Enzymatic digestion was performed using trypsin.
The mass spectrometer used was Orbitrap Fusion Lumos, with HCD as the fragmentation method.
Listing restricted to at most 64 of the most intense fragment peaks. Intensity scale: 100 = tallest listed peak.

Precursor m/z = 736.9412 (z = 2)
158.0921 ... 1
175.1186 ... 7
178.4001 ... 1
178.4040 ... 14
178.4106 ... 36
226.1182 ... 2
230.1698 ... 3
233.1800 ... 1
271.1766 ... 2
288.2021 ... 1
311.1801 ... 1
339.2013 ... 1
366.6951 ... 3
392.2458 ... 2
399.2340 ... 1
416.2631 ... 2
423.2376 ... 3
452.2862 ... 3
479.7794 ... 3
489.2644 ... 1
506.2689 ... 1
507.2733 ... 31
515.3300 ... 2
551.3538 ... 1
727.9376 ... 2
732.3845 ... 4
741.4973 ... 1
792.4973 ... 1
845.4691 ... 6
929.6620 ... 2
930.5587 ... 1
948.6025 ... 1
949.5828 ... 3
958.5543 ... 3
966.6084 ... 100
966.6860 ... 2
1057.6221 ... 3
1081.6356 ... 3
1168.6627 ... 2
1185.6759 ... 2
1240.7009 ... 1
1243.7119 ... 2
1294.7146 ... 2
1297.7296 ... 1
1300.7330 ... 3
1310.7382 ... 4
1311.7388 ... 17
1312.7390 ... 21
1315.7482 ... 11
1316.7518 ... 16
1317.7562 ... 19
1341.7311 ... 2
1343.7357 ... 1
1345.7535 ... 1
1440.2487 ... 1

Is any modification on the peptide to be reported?
Yes, this peptide carries a TMTpro tag on the N-terminus.

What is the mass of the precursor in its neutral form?
Multiplying (m/z − 1.00728) by 2 gives a neutral mass of 1471.868 Da.

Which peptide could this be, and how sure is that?
[TMTpro]-SDPQLIVQLR
ID confidence: 0.99
Other contenders: -

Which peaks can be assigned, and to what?
158.0921  y1-NH3
175.1186  y1
226.1182  internal PQ
271.1766  y2-NH3
288.2021  y2
339.2013  internal PQL
392.2458  b1
399.2340  y3-NH3
416.2631  y3
452.2862  internal PQLI
489.2644  b2-H2O
507.2733  b2
515.3300  y4
551.3538  internal PQLIV
727.9376  parent-H2O 2+
732.3845  b4
741.4973  y6
845.4691  b5
930.5587  a6
949.5828  y8-NH3
958.5543  b6
966.6084  y8
1057.6221  b7
1081.6356  y9
1168.6627  b8-NH3
1185.6759  b8

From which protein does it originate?
Tumor necrosis factor receptor type 1-associated DEATH domain protein (TRADD, Q15628), residues 67 to 76.

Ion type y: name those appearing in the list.
y1, y2, y3, y4, y6, y8 and y9.

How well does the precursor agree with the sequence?
A theoretical m/z of 736.9414 puts the error at -0.3 ppm.